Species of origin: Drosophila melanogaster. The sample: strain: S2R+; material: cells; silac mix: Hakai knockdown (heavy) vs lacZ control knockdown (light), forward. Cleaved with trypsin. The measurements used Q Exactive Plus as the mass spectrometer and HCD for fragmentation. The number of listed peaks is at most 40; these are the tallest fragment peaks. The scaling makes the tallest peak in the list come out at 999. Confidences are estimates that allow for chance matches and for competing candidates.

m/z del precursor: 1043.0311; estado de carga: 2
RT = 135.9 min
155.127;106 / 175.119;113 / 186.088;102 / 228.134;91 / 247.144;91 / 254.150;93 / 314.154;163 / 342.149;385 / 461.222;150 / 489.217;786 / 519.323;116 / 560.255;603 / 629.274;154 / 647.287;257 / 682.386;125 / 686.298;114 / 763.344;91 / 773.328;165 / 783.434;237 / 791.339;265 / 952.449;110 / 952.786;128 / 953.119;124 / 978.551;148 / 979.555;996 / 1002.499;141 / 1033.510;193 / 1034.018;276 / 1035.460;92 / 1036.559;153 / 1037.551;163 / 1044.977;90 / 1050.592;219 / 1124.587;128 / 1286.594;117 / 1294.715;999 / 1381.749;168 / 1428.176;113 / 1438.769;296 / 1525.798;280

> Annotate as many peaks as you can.
155.127 → y1 +K[Label:13C(6)15N(2)]
519.323 → y4 +NNK[Label:13C(6)15N(2)]
682.386 → y5 +Y
783.434 → y6 +T
979.555 → y8 +PV
1050.592 → y9 +A
1294.715 → y11 +PF
1381.749 → y12 +S
1438.769 → y13 +G
1525.798 → y14 +S
342.149 → b2 +C[Nethylmaleimide]I
489.217 → b3 +F
560.255 → b4 +A
647.287 → b5 +S
791.339 → b7 +GS
1035.460 → b9 +PF
629.274 → b5-H2O
686.298 → b6-H2O
773.328 → b7-H2O
314.154 → a2
461.222 → a3
763.344 → a7
1034.018 → prec-H2O++

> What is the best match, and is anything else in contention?
C[Nethylmaleimide]IFASGSPFAPVTYNNK[Label:13C(6)15N(2)]K[Label:13C(6)15N(2)]
How sure: very strong, 99%

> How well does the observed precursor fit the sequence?
The calculated m/z is 1043.0259, so the error is +5.0 ppm.

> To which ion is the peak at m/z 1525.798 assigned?
m/z 1525.798 corresponds to y14, i.e. the last 14 residues (SGSPFAPVTYNNKK), charge 1+.

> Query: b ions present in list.
b2, b3, b4, b5, b7 and b9.